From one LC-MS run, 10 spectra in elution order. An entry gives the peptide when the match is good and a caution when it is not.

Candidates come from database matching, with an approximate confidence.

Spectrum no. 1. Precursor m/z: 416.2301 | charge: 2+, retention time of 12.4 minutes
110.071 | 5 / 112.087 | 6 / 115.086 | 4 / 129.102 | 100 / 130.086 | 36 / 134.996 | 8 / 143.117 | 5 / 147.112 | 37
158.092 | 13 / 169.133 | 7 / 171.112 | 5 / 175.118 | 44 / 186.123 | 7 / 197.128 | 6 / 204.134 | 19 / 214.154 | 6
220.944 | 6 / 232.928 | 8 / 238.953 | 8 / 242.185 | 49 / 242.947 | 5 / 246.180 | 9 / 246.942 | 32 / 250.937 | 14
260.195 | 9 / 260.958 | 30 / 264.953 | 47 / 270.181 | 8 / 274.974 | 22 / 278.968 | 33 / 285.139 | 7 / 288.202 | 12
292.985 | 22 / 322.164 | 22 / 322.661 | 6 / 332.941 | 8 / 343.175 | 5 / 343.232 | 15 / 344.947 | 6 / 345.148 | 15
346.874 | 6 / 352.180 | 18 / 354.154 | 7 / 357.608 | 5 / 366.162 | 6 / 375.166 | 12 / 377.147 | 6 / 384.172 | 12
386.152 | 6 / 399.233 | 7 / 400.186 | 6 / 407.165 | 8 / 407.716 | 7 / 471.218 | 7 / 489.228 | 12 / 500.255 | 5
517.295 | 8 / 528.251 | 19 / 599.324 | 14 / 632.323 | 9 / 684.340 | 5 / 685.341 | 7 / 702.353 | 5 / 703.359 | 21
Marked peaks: 147.11 is y1 | 246.18 is y2 | 343.23 is y3 | 517.30 is y5 | 632.32 is y6 | 703.36 is y7 | 352.18 is y7++ | 489.23 is b5 | 343.18 is b7++ | 129.10 is y1-H2O | 130.09 is y1-NH3 | 471.22 is b5-H2O | 407.72 is precursor-NH3++
Top hit: KADSSPVK
ID confidence: 99%
Not ruled out: none
PTMs: none

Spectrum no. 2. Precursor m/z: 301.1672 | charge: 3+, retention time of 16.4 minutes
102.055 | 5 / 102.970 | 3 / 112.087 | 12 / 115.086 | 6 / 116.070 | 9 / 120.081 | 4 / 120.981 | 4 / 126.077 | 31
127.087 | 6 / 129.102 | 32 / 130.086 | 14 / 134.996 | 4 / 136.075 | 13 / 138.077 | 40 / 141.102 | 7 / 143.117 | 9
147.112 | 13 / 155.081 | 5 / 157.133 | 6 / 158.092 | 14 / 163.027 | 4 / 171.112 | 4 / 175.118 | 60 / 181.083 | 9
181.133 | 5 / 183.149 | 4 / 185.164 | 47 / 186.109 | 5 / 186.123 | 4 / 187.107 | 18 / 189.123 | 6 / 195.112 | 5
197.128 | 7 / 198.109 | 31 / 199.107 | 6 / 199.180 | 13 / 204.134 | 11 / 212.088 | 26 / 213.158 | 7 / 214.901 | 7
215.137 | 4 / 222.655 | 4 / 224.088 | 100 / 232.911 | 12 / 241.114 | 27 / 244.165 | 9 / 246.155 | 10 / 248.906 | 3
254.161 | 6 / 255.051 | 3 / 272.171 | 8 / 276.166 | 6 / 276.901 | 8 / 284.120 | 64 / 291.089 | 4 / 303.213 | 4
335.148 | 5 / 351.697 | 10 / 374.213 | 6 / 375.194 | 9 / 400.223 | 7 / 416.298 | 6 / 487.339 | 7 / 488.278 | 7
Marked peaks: 175.12 is y1 | 222.66 is y3++ | 351.70 is y5++ | 400.22 is y6++ | 199.11 is b2 | 158.09 is y1-NH3 | 171.11 is a2 | 102.06 is immonium E | 112.09 is immonium R-NH3
Top hit: TPEEIRR at M+1
ID confidence: 30%
Not ruled out: TPERELR at M+1 5%

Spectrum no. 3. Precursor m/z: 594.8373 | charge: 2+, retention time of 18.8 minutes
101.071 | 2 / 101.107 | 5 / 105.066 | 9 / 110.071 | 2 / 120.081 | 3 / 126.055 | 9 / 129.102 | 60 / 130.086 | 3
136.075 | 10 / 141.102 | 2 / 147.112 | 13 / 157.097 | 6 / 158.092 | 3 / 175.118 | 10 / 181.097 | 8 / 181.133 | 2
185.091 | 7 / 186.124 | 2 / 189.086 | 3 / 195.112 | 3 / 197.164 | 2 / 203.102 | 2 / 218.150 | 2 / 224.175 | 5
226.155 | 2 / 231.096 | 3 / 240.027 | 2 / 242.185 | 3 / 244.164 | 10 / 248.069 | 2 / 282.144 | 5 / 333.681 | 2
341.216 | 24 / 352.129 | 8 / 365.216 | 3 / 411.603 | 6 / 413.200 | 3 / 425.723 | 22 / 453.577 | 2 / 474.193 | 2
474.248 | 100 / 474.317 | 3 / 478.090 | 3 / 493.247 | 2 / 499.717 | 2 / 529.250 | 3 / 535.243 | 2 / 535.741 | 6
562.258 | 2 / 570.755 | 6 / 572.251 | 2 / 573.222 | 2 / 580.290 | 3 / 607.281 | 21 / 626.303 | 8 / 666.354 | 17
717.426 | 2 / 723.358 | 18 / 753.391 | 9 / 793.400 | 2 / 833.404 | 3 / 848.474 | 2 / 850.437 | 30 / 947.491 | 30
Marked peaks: 147.11 is y1 | 244.16 is y2 | 341.22 is y3 | 666.35 is y6 | 333.68 is y6++ | 753.39 is y7 | 850.44 is y8 | 425.72 is y8++ | 947.49 is y9 | 474.25 is y9++ | 242.19 is b2 | 129.10 is y1-H2O | 130.09 is y1-NH3 | 226.16 is y2-H2O | 833.40 is y8-NH3 | 224.18 is b2-H2O | 101.11 is a1 | 157.10 is int. PS-CO | 185.09 is int. PS | 195.11 is int. PP | 282.14 is int. PPS | 607.28 is int. PPSPNN
Top hit: KLPPSPNNPPK
ID confidence: 99%
Not ruled out: none
PTMs: none

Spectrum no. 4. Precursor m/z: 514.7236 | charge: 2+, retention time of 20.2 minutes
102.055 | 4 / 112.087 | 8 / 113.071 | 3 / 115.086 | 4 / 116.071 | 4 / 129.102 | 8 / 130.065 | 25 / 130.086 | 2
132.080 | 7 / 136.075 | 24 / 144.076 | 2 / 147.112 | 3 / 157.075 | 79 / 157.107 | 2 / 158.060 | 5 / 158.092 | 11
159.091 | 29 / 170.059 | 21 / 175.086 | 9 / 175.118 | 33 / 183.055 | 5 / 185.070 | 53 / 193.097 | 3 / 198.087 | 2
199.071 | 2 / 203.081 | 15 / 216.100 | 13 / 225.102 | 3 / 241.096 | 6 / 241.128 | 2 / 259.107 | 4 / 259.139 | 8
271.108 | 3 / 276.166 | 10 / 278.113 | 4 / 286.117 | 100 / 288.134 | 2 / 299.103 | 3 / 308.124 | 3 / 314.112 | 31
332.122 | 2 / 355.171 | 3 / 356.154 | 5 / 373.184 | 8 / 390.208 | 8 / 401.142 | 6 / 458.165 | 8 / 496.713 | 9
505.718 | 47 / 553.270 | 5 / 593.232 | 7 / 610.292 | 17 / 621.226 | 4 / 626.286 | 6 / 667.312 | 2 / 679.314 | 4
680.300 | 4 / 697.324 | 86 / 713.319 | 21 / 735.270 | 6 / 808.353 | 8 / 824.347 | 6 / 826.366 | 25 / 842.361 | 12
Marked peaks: 175.12 is y1 | 276.17 is y2 | 390.21 is y3 | 553.27 is y4 | 610.29 is y5 | 697.32 is y6 | 826.37 is y7 | 332.12 is b2 | 157.11 is y1-H2O | 158.09 is y1-NH3 | 259.14 is y2-NH3 | 373.18 is y3-NH3 | 679.31 is y6-H2O | 680.30 is y6-NH3 | 808.35 is y7-H2O | 314.11 is b2-H2O | 401.14 is b3-H2O | 458.17 is b4-H2O | 621.23 is b5-H2O | 735.27 is b6-H2O | 175.09 is a1 | 505.72 is precursor-H2O++ | 278.11 is int. YN | 308.12 is int. SGY | 102.06 is immonium E | 112.09 is immonium R-NH3 | 136.08 is immonium Y | 159.09 is immonium W
Top hit: W[Oxidation]ESGYNTR
ID confidence: 75%
Not ruled out: none

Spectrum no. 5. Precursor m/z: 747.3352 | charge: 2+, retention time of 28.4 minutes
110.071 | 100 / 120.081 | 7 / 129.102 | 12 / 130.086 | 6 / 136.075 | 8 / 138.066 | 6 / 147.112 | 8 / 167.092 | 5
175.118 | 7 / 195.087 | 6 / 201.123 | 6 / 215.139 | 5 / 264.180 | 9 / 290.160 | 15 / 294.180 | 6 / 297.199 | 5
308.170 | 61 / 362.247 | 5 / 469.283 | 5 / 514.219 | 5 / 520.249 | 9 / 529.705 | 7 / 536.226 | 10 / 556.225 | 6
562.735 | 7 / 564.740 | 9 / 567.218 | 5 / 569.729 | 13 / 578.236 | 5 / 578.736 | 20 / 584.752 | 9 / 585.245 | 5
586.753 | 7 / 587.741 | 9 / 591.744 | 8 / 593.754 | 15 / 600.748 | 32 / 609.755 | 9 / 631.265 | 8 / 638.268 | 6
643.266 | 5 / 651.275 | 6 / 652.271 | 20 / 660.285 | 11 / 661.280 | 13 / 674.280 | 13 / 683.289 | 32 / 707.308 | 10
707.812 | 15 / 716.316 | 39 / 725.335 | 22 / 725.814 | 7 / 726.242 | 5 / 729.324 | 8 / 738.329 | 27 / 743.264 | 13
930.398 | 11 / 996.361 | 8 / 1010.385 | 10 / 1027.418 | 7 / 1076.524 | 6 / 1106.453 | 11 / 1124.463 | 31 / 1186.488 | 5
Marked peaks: 147.11 is y1 | 294.18 is y2 | 1186.49 is y10 | 593.75 is y10++ | 308.17 is b3 | 520.25 is b5 | 600.75 is b11++ | 674.28 is b12++ | 129.10 is y1-H2O | 130.09 is y1-NH3 | 743.26 is y6-NH3 | 536.23 is y9-H2O++ | 584.75 is y10-H2O++ | 585.25 is y10-NH3++ | 290.16 is b3-H2O | 591.74 is b11-H2O++ | 738.33 is precursor-H2O++ | 167.09 is int. GH-CO | 195.09 is int. GH | 215.14 is int. TL | 110.07 is immonium H | 120.08 is immonium F
Top hit: LGHPDTLNQGEFK with a calcium ion in place of two protons (+37.947 Da) (unlocalised)
ID confidence: 40%
Not ruled out: none

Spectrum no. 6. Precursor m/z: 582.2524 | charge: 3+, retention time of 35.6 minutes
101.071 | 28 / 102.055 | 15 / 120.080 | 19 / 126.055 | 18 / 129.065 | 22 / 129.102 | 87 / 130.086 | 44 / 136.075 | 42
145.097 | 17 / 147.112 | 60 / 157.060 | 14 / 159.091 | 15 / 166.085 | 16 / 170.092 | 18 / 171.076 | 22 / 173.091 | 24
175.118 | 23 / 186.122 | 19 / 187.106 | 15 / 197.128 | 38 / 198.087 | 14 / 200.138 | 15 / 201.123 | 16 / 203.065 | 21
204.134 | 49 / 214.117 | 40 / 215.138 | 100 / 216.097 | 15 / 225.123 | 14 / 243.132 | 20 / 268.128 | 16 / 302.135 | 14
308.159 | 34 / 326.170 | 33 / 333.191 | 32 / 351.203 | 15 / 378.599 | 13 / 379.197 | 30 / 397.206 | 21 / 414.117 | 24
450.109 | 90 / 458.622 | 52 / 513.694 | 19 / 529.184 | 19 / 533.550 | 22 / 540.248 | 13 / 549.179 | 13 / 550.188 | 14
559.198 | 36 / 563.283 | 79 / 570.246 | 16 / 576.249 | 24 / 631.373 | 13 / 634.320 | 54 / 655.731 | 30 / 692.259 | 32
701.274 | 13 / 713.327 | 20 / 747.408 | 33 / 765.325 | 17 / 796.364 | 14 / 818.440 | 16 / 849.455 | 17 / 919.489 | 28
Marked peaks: 147.11 is y1 | 204.13 is y2 | 631.37 is y6 | 765.33 is y14++ | 216.10 is b2 | 129.10 is y1-H2O | 130.09 is y1-NH3 | 186.12 is y2-H2O | 187.11 is y2-NH3 | 201.12 is y4-NH3++ | 198.09 is b2-H2O | 101.07 is a1 | 576.25 is precursor-H2O+++ | 102.06 is immonium E
Top hit: QSSGENC[Carbamidomethyl]DVVVNTLGK and a calcium ion in place of two protons (+37.947 Da), position not fixed by the fragments
ID confidence: 40%
Not ruled out: none

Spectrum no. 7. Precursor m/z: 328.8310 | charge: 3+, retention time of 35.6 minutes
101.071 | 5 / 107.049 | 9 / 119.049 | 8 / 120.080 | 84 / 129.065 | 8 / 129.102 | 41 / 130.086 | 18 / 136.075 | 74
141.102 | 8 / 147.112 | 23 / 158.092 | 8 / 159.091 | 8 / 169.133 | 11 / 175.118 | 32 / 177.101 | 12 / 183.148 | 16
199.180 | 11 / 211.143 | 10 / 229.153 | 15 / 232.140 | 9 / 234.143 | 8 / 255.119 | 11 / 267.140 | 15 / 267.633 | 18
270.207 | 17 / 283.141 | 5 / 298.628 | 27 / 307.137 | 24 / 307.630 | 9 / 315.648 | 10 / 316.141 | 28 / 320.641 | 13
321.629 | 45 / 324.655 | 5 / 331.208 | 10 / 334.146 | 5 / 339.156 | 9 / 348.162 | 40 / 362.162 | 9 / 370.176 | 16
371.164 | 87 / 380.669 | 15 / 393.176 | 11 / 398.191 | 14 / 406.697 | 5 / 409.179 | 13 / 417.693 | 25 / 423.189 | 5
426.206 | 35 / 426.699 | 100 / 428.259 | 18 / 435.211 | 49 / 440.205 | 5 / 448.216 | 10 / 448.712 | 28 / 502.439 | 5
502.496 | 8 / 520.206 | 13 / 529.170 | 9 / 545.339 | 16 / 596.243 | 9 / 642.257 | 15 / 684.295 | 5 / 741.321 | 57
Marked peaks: none made
Top hit: no peptide assigned

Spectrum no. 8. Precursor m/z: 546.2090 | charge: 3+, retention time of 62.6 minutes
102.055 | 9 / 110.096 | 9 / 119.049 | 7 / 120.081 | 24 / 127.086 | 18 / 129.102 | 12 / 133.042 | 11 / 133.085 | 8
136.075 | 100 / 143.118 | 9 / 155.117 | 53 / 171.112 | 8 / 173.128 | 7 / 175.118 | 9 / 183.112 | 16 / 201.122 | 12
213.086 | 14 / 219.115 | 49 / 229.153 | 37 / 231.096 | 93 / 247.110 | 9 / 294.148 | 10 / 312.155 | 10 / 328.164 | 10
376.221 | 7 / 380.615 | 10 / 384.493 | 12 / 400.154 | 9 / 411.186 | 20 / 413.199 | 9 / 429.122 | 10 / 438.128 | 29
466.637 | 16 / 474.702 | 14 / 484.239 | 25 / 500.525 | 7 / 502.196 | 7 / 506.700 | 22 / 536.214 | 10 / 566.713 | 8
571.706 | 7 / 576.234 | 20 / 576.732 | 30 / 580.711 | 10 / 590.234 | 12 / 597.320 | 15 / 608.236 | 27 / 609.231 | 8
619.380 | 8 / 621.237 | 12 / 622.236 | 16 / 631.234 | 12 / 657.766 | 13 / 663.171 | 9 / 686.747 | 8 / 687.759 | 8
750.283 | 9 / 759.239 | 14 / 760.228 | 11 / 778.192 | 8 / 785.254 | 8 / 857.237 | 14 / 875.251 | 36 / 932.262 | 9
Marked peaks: 231.10 is y2 | 778.19 is y6 | 875.25 is y7 | 247.11 is b2 | 213.09 is y2-H2O | 857.24 is y7-H2O | 183.11 is b2-CH4SO | 312.16 is b3-CH4SO | 484.24 is b5-CH4SO | 597.32 is b6-CH4SO | 219.12 is a2 | 102.06 is immonium E | 133.04 is immonium C(cam) | 136.08 is immonium Y
Top hit: M[Oxidation]VETALTPDAC[Carbamidomethyl]YPD, carrying a calcium ion in place of two protons (+37.947 Da) at an undetermined site
ID confidence: 40%
Not ruled out: none

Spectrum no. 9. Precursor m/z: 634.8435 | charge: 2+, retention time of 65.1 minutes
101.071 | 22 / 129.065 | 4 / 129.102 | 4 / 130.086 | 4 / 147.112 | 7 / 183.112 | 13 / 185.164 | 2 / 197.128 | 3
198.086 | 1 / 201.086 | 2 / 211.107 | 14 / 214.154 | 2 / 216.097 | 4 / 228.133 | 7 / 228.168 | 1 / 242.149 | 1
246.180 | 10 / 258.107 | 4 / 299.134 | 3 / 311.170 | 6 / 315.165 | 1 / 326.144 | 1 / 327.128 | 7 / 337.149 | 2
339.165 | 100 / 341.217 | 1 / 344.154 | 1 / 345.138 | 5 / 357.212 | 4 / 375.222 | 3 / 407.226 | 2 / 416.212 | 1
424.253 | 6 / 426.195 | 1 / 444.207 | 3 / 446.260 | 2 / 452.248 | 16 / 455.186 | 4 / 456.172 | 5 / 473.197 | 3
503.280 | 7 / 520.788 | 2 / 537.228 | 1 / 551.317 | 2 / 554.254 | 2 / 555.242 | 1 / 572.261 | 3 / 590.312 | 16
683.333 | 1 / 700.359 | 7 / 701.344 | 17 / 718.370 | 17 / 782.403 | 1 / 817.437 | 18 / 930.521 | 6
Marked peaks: 147.11 is y1 | 375.22 is y3 | 129.07 is b1 | 216.10 is b2 | 344.15 is b3 | 129.10 is y1-H2O | 130.09 is y1-NH3 | 357.21 is y3-H2O | 198.09 is b2-H2O | 326.14 is b3-H2O | 327.13 is b3-NH3 | 101.07 is a1
Top hit: [Carbamidomethyl]-ASQTPGPVVDLK
ID confidence: 40%
Not ruled out: none

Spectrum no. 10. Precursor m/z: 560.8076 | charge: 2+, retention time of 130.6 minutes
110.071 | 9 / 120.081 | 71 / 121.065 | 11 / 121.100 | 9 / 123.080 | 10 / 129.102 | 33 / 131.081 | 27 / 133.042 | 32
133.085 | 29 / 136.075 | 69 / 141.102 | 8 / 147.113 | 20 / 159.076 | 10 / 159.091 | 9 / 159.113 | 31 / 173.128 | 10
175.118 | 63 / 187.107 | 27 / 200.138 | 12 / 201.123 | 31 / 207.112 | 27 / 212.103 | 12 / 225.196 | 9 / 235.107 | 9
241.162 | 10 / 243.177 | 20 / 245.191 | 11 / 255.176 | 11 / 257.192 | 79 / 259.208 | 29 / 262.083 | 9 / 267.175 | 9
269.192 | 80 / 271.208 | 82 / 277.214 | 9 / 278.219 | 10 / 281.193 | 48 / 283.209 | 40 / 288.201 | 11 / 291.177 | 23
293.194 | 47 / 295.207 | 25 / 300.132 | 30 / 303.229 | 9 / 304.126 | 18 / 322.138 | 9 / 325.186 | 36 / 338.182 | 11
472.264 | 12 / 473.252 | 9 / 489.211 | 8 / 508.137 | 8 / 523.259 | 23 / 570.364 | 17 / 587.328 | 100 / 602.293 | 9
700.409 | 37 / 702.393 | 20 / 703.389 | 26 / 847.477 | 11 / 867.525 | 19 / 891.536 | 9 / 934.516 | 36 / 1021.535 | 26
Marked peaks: 175.12 is y1 | 288.20 is y2 | 587.33 is y4 | 700.41 is y5 | 847.48 is y6 | 934.52 is y7 | 1021.54 is y8 | 187.11 is b2 | 472.26 is y3-H2O | 473.25 is y3-NH3 | 159.11 is a2 | 304.13 is int. SSF-H2O | 322.14 is int. SSF | 120.08 is immonium F | 159.09 is immonium W
Top hit: VSSFLPW[Oxidation]IR
ID confidence: 70%
Not ruled out: VSSFLP[Oxidation]WIR 5%

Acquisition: Species listed for the study: Mycobacterium tuberculosis and Homo sapiens. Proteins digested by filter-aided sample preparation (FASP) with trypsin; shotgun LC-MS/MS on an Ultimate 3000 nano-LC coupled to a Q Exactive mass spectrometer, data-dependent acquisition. Conditions of this sample: extract: FASP tryptic digest. Digestion was done with trypsin. Spectra from Q Exactive, fragmentation method HCD.